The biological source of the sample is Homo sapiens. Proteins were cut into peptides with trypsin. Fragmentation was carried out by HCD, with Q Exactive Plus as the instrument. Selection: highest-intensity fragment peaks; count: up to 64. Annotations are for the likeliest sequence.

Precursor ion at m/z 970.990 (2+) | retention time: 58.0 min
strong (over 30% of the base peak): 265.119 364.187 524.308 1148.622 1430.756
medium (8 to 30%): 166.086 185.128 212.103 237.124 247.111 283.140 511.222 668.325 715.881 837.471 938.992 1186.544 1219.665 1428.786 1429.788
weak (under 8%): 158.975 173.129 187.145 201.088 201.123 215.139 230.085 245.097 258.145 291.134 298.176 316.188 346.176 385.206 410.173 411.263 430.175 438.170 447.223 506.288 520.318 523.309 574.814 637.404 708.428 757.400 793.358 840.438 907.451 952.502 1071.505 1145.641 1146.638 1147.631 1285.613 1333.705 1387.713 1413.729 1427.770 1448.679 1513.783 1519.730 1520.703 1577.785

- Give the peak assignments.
  185.13 y1, 524.31 y4, 708.43 y6, 837.47 y7, 952.50 y8, 1148.62 y10, 574.81 y10^2, 1219.67 y11, 1333.71 y12, 1430.76 y13, 715.88 y13^2, 1577.79 y14, 265.12 b2, 364.19 b3, 511.22 b4, 793.36 b7, 1413.73 y13-NH3, 1513.78 y14-CH4SO, 247.11 b2-H2O, 346.18 b3-H2O, 447.22 b4-CH4SO, 237.12 a2, 938.99 precursor-CH4SO^2, 201.09 EA internal, 212.10 PN internal, 245.10 M(ox)P internal, 283.14 PNA internal, 410.17 YVM(ox) internal, 430.18 M(ox)PNA internal

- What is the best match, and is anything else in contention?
  - TYVM(ox)PNAPVDEAIPLER(+10): secure, 99%

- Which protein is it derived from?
  Endonuclease G, mitochondrial (ENDOG, Q14249), residues 246 to 262.